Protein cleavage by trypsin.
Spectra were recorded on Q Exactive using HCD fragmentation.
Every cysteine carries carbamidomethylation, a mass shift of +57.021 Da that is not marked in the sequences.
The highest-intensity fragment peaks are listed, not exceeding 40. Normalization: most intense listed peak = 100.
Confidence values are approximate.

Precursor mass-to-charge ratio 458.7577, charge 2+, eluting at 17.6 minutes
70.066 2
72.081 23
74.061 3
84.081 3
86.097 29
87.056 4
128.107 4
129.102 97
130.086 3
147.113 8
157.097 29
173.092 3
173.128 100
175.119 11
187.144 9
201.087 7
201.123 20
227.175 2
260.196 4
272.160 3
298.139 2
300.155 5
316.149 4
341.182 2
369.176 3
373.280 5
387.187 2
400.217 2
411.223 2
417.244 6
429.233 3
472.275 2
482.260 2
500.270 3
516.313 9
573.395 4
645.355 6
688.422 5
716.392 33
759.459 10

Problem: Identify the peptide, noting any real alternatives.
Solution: SIAEVLER
How sure: 99%

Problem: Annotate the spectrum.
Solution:
  175.119 y1
  417.244 y3
  516.313 y4
  645.355 y5
  716.392 y6
  201.123 b2
  272.160 b3
  500.270 b5
  400.217 y3-NH3
  482.260 b5-H2O
  173.128 a2
  472.275 a5
  173.092 internal AE-CO
  201.087 internal AE
  300.155 internal AEV
  72.081 immonium V
  86.097 immonium L/I

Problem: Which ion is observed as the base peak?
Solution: Assignment for m/z 173.128: a2, i.e. the first 2 residues (SI), charge 1+, minus CO.

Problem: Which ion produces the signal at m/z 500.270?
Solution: The peak at m/z 500.270 is the ion b5, which here means the first 5 residues (SIAEV), charge 1+.

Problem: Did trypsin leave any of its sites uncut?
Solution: Zero.

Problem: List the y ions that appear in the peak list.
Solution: y1, y3, y4, y5 and y6.